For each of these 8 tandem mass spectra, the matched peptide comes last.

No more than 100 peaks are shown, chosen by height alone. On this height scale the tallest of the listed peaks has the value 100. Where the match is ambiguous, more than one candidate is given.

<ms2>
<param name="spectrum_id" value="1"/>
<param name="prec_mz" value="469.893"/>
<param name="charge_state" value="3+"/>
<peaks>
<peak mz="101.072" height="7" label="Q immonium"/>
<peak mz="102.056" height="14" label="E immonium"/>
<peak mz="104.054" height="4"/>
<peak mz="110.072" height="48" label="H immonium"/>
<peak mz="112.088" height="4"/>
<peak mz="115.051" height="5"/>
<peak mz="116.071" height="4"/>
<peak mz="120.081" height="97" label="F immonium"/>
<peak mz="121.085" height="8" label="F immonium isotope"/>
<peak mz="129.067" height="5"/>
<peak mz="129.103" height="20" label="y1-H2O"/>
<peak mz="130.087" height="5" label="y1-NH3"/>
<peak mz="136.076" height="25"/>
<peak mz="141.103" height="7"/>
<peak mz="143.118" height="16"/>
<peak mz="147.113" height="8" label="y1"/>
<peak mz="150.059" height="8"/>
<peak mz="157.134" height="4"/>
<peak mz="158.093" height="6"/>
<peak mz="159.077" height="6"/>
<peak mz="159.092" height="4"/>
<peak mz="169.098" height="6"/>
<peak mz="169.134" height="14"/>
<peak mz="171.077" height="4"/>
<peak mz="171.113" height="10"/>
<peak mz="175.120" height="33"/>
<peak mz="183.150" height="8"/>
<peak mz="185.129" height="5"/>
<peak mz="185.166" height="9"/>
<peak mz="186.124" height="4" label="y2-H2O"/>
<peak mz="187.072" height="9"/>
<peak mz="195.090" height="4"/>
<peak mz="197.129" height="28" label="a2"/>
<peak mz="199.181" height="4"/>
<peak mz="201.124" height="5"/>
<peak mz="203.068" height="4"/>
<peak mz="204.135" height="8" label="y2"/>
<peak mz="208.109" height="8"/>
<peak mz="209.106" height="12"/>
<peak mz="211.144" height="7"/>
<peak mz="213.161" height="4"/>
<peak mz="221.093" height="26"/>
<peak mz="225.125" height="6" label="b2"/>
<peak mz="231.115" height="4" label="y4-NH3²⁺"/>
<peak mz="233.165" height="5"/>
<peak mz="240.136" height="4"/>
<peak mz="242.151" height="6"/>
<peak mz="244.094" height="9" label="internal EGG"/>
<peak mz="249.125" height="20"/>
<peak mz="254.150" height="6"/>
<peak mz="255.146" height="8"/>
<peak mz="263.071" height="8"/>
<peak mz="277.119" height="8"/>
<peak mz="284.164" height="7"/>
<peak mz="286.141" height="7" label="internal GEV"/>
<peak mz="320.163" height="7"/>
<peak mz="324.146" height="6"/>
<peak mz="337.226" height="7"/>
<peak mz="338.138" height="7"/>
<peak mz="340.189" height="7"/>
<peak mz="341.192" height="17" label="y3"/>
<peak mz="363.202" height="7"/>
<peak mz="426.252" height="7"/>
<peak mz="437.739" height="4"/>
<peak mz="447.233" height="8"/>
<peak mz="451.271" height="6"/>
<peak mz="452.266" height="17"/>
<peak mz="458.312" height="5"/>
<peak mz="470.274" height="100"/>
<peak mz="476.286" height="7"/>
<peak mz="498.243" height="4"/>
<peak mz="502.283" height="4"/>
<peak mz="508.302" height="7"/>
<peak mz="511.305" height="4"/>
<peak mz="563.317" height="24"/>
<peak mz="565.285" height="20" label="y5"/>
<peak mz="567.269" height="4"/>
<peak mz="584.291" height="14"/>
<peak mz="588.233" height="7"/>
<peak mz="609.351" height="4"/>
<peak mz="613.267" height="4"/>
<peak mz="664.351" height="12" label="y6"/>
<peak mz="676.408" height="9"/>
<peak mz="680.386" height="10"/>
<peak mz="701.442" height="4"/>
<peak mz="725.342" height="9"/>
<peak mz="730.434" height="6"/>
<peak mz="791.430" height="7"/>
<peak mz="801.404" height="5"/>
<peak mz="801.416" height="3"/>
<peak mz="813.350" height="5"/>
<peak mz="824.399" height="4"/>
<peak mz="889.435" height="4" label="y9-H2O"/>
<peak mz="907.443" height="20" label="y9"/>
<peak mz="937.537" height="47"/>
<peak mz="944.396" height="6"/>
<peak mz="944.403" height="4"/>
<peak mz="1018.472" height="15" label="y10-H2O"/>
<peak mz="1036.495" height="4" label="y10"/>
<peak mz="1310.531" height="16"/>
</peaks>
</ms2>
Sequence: (pyro)-QLFEGGEVSHHGK
Confidence: 99%
Modified residues: cyclisation to pyroglutamate on the N-terminus | Cleavages seen: 8 of 12 | Taxon: Streptomyces rimosus

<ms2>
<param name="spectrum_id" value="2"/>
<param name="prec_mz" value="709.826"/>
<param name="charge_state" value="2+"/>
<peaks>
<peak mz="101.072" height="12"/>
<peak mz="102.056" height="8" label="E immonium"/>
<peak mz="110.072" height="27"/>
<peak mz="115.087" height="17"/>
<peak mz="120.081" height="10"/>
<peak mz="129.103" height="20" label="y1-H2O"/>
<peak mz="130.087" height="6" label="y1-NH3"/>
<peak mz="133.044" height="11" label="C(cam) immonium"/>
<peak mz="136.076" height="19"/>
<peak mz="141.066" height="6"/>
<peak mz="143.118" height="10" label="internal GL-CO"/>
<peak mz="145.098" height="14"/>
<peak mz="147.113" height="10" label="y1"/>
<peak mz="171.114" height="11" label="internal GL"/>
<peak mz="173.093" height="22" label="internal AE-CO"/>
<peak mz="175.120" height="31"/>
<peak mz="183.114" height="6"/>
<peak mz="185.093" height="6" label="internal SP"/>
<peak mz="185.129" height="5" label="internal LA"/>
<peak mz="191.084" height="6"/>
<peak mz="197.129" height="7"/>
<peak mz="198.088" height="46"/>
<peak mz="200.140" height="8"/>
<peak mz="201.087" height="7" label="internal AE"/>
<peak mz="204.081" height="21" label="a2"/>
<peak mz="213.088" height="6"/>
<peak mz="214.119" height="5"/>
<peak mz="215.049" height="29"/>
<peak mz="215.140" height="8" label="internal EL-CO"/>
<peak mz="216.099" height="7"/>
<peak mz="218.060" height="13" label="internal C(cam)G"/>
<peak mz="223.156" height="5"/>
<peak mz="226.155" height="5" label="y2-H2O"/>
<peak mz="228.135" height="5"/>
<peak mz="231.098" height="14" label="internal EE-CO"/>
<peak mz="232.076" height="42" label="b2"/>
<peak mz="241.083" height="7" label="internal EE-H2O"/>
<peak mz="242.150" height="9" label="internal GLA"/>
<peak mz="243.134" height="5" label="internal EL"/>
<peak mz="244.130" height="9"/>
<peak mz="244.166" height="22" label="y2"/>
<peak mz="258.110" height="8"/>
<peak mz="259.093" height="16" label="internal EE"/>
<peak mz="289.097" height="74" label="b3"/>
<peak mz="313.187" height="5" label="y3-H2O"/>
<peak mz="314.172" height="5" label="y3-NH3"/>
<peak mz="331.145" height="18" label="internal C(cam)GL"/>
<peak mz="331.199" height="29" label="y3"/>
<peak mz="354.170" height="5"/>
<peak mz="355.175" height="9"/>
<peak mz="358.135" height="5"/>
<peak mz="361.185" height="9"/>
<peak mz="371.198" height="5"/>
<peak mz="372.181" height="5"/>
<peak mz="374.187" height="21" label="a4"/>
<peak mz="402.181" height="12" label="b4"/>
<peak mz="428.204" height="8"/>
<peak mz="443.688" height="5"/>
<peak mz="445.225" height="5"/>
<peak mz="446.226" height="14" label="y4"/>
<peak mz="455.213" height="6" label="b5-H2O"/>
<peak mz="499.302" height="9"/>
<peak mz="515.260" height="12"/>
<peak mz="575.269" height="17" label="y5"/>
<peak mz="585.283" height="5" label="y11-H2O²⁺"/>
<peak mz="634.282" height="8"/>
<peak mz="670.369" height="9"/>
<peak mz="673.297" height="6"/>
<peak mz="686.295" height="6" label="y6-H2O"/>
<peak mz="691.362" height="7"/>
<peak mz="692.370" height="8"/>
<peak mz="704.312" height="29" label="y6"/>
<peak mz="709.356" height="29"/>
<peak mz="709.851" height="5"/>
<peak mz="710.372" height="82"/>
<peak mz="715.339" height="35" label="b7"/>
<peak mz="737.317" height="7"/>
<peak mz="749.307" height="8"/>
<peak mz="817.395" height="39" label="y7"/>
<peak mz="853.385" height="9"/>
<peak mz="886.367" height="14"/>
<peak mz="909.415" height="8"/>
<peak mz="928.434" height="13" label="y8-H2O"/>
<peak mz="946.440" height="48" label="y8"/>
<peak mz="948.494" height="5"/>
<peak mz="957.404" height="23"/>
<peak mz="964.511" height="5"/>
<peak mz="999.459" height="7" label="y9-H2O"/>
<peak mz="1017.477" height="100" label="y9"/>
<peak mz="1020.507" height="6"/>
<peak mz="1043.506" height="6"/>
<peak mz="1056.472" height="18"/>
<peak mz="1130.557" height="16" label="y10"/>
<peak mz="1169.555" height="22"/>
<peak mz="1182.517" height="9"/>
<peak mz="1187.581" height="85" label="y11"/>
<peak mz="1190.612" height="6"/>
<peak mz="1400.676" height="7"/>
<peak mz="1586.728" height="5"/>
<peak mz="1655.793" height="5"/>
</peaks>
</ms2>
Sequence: AC(cam)GLAELEEDSPK
Confidence: 99%
Modified residues: carbamidomethylation on C2 | Cleavages seen: 11 of 12 | Taxon: Streptomyces rimosus

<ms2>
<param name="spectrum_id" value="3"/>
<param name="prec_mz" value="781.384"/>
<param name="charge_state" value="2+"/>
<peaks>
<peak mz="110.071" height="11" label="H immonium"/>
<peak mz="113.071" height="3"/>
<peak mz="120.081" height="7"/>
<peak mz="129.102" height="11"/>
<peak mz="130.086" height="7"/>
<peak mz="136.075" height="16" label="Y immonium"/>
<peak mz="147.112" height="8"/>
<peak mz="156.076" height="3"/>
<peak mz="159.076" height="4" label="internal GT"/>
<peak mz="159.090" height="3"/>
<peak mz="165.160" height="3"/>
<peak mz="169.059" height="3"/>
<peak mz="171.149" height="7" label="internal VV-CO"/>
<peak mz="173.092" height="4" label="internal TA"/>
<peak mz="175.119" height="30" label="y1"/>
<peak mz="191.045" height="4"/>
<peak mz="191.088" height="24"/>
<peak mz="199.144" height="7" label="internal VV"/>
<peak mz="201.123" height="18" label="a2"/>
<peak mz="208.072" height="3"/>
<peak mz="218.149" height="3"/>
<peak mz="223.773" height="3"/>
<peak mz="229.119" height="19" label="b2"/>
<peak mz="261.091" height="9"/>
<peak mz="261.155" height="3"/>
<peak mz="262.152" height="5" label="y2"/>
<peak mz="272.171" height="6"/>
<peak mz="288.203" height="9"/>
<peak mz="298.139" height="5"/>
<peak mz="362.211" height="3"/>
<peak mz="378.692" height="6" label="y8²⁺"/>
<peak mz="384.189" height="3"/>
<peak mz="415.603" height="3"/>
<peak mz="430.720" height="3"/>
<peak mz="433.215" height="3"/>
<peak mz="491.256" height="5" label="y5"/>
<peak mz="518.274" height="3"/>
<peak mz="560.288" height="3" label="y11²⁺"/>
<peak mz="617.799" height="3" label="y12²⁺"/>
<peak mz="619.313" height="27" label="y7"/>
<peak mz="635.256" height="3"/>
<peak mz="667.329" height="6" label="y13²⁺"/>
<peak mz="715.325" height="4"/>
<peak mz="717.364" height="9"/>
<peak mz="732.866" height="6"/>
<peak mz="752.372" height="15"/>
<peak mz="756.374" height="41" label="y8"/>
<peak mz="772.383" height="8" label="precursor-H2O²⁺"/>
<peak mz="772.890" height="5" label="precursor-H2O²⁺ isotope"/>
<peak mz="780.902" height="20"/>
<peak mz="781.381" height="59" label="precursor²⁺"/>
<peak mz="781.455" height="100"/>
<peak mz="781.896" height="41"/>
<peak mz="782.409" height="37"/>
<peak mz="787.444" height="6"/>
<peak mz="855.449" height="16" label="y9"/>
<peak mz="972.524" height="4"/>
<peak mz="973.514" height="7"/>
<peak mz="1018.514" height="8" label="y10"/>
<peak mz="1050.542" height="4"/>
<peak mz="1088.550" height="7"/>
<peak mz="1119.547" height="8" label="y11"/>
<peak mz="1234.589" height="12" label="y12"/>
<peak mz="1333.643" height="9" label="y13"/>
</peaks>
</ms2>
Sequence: EVVDTYVHGAGTASR
Confidence: 99%
Modified residues: none | Cleavages seen: 10 of 14 | Taxon: Streptomyces rimosus

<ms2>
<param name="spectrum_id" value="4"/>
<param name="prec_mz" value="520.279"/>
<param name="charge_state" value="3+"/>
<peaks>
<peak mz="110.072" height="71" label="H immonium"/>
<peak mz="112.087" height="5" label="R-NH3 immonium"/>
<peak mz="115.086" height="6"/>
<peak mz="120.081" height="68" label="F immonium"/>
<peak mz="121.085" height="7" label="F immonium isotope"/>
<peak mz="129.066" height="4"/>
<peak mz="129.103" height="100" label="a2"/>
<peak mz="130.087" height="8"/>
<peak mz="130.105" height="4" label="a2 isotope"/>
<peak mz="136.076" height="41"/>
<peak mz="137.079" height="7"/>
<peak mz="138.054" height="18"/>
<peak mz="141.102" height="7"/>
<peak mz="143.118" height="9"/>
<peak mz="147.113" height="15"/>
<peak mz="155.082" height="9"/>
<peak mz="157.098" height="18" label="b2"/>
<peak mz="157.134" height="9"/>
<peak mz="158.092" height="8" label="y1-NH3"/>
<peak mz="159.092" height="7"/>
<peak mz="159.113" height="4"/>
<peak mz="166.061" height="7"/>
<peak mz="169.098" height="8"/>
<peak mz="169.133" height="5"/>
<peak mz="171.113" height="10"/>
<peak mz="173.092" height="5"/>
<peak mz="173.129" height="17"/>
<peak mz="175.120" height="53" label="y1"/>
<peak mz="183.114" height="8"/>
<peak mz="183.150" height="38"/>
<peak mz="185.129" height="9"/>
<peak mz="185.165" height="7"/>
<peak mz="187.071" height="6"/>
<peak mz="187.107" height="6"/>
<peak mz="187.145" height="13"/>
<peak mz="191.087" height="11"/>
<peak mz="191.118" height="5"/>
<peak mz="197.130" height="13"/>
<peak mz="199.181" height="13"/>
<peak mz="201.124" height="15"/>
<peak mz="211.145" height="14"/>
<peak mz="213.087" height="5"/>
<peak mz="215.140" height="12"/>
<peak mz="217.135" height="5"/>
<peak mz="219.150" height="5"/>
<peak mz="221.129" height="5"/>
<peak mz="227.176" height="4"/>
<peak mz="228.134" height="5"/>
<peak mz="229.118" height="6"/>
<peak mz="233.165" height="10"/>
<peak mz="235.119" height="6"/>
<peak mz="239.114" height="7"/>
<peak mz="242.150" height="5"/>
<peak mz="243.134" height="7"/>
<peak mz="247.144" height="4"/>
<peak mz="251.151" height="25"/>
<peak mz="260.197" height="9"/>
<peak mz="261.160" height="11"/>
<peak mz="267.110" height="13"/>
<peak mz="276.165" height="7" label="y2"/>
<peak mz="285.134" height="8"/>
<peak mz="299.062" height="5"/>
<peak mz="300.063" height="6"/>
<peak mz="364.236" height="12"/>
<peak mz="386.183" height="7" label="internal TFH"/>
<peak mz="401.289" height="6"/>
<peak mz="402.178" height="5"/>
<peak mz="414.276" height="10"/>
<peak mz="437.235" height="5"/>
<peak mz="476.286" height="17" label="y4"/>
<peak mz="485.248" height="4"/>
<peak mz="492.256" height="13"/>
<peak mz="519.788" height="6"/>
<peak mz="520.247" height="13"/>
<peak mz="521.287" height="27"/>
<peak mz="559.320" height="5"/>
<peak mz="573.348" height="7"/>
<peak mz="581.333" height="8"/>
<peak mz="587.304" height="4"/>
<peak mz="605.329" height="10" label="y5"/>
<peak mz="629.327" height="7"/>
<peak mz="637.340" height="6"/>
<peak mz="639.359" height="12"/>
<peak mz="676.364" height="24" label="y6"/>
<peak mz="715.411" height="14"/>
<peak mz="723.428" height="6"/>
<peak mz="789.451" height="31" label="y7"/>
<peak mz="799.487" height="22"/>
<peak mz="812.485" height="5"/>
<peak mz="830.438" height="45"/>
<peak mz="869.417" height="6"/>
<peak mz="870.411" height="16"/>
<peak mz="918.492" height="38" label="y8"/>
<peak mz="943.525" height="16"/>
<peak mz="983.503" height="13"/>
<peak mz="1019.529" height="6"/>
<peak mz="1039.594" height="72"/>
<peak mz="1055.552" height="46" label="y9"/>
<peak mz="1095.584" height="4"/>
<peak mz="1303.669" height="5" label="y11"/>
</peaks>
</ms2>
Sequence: GVVTFHELAESLTR
Confidence: 99%
Modified residues: none | Cleavages seen: 10 of 13 | Taxon: Streptomyces rimosus

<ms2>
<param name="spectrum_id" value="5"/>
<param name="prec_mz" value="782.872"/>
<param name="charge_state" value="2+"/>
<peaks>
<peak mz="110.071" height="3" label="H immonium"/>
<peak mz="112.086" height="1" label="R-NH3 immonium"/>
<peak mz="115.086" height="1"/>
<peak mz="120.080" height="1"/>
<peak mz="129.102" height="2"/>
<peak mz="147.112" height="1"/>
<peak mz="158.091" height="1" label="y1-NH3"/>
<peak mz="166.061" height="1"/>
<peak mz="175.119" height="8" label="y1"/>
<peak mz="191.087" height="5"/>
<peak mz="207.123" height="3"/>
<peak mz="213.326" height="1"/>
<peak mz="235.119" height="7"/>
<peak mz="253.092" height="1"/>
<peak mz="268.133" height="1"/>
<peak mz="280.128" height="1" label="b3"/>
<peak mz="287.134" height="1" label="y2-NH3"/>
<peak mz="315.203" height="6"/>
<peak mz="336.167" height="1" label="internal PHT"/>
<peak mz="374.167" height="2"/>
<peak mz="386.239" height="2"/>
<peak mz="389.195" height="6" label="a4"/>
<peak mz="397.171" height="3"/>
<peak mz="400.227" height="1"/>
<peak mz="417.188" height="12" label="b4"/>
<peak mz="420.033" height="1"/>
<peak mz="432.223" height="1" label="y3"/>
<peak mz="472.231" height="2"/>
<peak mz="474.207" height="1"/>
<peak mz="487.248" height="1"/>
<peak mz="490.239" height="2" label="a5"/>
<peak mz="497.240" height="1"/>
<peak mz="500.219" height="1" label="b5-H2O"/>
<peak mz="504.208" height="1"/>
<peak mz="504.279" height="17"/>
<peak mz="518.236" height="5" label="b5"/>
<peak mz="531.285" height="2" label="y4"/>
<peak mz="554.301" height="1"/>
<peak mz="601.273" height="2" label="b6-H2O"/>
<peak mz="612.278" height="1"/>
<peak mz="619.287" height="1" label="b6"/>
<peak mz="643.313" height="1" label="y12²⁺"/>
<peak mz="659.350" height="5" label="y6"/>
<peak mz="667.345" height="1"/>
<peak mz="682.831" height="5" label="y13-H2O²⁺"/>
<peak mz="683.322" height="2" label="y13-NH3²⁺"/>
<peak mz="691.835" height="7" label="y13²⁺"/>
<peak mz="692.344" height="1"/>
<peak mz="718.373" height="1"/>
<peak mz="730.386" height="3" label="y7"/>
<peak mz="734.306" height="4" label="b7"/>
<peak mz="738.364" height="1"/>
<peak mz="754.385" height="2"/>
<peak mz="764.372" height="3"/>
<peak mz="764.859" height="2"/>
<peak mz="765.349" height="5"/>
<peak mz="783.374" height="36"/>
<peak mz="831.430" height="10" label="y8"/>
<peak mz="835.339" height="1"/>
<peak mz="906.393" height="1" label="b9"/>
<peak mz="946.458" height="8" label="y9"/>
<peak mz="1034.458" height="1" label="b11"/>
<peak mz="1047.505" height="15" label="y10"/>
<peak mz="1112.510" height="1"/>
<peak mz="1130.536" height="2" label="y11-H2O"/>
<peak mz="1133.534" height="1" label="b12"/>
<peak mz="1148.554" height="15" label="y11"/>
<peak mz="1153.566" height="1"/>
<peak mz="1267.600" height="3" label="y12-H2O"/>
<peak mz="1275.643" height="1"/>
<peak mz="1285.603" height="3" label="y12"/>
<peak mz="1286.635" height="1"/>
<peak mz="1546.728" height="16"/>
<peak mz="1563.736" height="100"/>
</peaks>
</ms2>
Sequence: (pyro)-QAPHTTDTAGAVQER
Confidence: 99%
Modified residues: cyclisation to pyroglutamate on the N-terminus | Cleavages seen: 11 of 14 | Taxon: Streptomyces rimosus

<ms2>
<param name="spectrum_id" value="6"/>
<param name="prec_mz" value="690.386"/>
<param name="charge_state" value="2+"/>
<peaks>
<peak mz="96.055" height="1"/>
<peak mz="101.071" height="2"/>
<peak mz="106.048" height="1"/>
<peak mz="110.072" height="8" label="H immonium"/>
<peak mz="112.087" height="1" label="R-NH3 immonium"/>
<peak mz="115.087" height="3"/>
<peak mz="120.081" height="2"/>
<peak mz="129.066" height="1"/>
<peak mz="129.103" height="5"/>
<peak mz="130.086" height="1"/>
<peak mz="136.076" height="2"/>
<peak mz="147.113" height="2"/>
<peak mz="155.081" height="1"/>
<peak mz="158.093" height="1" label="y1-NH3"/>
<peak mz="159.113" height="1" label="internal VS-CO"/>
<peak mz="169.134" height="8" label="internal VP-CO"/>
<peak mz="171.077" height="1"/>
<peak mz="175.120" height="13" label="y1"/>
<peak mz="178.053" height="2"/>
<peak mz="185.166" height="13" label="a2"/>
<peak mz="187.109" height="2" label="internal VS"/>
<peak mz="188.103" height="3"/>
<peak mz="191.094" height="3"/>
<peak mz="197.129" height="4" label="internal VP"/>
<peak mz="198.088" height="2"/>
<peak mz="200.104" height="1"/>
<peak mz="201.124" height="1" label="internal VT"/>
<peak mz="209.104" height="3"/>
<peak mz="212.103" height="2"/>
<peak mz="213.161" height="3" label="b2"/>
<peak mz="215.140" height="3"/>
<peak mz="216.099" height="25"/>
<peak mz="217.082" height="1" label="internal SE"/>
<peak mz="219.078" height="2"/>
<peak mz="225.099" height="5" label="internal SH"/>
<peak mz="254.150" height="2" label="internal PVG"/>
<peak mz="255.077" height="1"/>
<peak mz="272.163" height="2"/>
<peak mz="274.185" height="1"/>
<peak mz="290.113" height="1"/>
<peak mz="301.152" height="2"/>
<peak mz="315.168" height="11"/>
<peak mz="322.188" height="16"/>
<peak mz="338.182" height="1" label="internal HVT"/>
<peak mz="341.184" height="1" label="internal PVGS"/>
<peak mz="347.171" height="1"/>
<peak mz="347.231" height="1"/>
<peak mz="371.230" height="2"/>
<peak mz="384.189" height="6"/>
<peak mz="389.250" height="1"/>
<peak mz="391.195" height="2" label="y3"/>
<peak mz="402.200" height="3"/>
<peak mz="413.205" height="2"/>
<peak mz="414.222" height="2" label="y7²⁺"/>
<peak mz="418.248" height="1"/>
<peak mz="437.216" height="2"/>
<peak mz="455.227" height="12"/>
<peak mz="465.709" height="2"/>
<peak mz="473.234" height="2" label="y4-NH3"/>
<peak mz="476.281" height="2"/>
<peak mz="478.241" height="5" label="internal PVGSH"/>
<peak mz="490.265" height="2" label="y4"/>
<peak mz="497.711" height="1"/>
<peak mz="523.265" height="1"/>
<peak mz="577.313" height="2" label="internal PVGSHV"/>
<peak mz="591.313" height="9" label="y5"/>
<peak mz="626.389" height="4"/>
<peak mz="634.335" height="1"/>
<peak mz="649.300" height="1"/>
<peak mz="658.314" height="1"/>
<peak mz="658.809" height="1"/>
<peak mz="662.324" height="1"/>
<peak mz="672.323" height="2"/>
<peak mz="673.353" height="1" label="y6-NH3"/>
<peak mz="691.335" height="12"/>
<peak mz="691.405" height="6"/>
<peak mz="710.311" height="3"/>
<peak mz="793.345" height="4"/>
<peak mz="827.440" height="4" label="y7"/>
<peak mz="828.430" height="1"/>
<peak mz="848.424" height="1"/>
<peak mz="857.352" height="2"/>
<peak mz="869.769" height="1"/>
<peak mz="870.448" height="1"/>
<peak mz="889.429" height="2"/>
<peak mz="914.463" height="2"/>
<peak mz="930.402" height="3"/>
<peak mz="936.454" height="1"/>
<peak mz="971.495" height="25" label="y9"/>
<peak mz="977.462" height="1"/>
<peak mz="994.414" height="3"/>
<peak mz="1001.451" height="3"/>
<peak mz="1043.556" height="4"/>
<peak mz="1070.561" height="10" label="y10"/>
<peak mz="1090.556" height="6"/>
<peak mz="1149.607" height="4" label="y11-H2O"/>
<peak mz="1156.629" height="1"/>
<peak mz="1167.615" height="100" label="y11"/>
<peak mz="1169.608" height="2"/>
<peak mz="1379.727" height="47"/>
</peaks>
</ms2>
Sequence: LVPVGSHVTVSER
Confidence: 99%
Modified residues: none | Cleavages seen: 8 of 12 | Taxon: Streptomyces rimosus

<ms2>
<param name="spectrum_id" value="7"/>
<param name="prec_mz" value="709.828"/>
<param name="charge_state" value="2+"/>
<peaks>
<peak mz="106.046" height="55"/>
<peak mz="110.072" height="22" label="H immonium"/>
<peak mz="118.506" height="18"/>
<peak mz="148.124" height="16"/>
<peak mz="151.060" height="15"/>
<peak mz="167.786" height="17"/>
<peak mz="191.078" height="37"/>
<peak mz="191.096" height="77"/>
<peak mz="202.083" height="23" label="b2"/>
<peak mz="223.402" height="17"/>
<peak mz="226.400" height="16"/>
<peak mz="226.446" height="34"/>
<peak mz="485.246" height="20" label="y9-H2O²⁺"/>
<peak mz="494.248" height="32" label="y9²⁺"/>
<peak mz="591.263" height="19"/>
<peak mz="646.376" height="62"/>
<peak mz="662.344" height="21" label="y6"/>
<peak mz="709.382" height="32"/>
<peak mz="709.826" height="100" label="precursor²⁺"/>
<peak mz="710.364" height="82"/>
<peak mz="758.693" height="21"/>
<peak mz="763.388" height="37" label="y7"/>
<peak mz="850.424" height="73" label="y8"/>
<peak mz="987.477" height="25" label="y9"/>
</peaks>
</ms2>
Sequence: SNETHSTSTTTPR
Confidence: 90%
Modified residues: none | Cleavages seen: 5 of 12 | Taxon: Streptomyces rimosus

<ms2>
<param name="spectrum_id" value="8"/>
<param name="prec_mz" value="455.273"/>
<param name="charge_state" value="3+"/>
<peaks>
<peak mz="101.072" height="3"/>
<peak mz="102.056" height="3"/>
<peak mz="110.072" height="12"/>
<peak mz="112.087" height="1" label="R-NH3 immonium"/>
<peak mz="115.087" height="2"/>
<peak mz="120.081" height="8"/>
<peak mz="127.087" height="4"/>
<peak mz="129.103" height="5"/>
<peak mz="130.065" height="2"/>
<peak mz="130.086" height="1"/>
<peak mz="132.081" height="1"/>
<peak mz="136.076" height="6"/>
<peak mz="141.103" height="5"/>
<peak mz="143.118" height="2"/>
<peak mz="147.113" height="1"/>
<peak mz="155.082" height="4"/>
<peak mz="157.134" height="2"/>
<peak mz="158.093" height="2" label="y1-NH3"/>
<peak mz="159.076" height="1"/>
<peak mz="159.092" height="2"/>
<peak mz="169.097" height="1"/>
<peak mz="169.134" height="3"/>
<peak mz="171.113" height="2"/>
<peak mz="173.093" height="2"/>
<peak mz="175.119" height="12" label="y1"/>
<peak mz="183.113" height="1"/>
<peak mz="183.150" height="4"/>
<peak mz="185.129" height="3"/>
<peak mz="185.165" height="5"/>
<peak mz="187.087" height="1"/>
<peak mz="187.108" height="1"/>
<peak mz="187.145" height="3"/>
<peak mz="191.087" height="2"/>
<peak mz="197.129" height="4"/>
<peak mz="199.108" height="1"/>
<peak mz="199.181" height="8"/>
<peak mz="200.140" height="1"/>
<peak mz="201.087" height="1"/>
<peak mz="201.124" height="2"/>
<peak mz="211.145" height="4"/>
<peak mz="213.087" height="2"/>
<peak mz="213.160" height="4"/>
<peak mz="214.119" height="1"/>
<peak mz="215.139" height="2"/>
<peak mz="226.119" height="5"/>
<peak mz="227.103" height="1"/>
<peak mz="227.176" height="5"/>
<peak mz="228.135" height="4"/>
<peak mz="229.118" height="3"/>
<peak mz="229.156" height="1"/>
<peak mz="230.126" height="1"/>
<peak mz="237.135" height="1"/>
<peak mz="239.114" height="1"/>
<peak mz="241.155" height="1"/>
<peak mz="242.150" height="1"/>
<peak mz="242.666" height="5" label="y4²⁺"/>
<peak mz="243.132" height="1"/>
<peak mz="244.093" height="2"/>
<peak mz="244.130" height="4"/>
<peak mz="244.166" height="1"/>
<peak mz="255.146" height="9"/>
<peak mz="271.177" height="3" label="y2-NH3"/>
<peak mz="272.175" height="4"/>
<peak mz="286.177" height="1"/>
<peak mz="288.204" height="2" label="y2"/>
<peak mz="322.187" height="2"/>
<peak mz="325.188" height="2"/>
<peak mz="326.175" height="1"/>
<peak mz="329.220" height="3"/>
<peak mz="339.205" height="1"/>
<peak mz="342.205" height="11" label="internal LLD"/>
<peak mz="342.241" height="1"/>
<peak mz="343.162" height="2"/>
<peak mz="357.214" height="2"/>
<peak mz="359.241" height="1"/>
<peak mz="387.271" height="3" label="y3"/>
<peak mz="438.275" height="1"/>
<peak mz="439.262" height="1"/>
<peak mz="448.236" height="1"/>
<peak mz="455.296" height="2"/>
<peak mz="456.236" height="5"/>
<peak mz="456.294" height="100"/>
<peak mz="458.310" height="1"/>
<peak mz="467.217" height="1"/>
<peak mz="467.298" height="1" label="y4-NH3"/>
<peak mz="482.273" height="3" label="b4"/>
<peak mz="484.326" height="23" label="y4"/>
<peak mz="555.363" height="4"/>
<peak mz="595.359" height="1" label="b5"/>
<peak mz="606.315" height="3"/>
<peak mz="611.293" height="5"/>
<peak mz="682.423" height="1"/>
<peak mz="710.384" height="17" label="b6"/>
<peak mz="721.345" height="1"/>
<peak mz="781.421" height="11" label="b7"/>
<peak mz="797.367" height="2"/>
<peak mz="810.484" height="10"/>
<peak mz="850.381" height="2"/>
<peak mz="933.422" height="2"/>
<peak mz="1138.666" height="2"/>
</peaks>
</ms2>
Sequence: DRPLLDAVPVIR
Confidence: 99%
Modified residues: none | Cleavages seen: 8 of 11 | Taxon: Streptomyces rimosus

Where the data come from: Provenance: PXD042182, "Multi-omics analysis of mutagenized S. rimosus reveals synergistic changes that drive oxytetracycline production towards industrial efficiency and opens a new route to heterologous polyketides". Sampled organism(s): Streptomyces rimosus subsp. rimosus. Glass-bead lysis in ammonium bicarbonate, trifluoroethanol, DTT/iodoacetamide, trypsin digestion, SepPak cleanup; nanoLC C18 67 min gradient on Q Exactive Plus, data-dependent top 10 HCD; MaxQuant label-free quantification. The peptides come from proteins digested with trypsin. Multiply charged fragments may be listed at their singly charged m/z, since the data were charge-deconvoluted.